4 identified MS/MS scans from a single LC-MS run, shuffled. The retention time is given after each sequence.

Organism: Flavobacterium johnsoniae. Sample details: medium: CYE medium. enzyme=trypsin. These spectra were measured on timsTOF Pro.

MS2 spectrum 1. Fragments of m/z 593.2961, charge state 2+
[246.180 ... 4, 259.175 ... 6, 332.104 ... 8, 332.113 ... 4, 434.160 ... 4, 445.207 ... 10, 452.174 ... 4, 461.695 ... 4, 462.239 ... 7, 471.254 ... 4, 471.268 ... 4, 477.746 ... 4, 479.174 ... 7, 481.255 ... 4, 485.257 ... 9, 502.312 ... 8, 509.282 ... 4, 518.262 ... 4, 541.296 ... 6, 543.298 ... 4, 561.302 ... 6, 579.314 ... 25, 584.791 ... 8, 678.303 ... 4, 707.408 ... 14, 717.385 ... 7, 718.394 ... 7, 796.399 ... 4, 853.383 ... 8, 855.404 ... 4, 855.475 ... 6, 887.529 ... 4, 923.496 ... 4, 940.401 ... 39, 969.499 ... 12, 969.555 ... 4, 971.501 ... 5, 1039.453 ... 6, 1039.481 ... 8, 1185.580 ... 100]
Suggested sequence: SEDFKAFDVK (confidence 99%)
Assigned peaks:
y2	246.180
y5	579.314
y6	707.408
y8	969.499
y8 2+	485.257
b3	332.113
b4	479.174
b6	678.303
b8	940.401
b9	1039.481
y5-H2O	561.302
b8-H2O 2+	461.695
parent	1185.580
Eluted at 39.6 min

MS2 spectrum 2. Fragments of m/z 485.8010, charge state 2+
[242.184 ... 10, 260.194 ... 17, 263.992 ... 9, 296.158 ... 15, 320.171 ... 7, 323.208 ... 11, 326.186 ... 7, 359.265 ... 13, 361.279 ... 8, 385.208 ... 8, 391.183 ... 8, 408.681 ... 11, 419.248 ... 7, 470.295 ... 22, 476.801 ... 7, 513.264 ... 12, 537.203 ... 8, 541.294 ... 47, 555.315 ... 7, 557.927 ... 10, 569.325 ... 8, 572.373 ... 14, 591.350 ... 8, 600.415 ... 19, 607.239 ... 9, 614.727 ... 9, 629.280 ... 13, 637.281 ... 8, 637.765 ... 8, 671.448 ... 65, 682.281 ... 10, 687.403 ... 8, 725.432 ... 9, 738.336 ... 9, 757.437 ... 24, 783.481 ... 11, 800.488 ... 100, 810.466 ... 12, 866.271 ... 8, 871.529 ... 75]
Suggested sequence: VAEAIQVLK (confidence 99%)
Assigned peaks:
y2	260.194
y3	359.265
y5	600.415
y6	671.448
y7	800.488
y8	871.529
y4-NH3	470.295
parent-H2O 2+	476.801
int AEAI	385.208
Eluted at 44.4 min

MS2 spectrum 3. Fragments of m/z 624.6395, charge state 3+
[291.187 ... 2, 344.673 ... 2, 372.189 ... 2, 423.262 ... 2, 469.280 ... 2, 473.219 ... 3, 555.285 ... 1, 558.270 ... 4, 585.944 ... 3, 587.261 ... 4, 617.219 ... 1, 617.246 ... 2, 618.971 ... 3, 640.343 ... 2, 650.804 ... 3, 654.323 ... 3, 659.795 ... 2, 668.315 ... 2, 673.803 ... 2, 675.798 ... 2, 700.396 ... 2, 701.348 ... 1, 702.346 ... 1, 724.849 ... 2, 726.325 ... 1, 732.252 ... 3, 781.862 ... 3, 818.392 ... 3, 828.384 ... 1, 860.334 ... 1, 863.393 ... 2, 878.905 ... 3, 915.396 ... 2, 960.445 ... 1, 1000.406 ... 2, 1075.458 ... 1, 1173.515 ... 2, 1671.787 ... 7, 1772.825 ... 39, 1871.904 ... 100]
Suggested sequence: VTENKKPDGSDYDIYK (confidence 99%)
Assigned peaks:
y3	423.262
y5	701.348
y8	960.445
y9	1075.458
y11 2+	650.804
y14	1671.787
y15	1772.825
b6	700.396
b14 2+	781.862
b15 2+	863.393
b5-NH3	555.285
parent-NH3 3+	618.971
parent	1871.904
int ENK	372.189
Eluted at 19.2 min

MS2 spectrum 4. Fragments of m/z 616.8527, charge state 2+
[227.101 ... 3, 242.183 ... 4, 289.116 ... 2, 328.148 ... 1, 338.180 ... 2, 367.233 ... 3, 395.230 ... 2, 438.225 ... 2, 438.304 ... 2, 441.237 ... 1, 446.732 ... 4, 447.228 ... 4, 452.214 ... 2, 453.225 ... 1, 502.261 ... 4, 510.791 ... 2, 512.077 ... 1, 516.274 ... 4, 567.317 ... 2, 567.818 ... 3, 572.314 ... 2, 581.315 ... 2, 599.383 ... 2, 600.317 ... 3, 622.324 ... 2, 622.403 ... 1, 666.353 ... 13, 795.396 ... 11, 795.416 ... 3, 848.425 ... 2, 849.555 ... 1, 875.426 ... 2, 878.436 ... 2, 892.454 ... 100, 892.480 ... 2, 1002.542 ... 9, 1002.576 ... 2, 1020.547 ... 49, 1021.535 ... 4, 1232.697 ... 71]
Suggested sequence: VLKPETINYR (confidence 99%)
Assigned peaks:
y2	338.180
y5	666.353
y6	795.396
y7	892.454
y7 2+	446.732
y8	1020.547
y9 2+	567.317
b4	438.304
y7-NH3	875.426
y8-H2O	1002.542
y8-NH3 2+	502.261
parent	1232.697
int PE	227.101
int LK	242.183
int PET	328.148
Eluted at 35.4 min